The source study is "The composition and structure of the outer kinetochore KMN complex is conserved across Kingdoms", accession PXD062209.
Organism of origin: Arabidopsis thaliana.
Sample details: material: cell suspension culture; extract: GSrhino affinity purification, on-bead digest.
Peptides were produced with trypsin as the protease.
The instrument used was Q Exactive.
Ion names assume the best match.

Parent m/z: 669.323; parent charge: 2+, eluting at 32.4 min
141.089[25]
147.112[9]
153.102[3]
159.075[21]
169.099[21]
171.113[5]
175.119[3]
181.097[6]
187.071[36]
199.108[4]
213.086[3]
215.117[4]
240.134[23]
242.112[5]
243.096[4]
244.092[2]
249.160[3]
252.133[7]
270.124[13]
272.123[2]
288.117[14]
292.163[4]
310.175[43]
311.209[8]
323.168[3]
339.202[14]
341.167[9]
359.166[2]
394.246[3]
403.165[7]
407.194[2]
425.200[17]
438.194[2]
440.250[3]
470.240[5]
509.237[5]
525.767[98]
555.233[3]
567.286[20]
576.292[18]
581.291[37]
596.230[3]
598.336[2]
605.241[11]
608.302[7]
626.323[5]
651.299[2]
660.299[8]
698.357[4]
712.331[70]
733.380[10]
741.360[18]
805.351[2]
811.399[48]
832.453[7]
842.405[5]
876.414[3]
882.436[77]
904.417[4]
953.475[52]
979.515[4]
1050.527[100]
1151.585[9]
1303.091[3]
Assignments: y10 = 1050.53, y10^2+ = 525.77, y8 = 882.44, y6 = 712.33, y9 = 953.48, y7 = 811.40, y2 = 310.18, y5 = 581.29, b2 = 187.07, internal PAA = 240.13, a2 = 159.08, internal PA = 169.10, y11-H2O^2+ = 567.29, y11^2+ = 576.29, y3 = 425.20, internal PAAV = 339.20, b3 = 288.12, y1 = 147.11, internal MGVD = 403.17, b7-H2O = 608.30, internal TP-H2O = 181.10, internal PAAVM = 470.24, b6-H2O = 509.24, internal AV = 171.11, internal TP = 199.11, y2-H2O = 292.16, b5-H2O = 438.19, y3-H2O = 407.19, internal GVD = 272.12
Peptide call: GETPAAVMGVDYK
P(correct): 99%
Explained intensity: 79%; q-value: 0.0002; Taxon: Arabidopsis thaliana; Observed mass: 1336.631 Da; Residues whose order the peaks leave open: G1-E2, G9-V10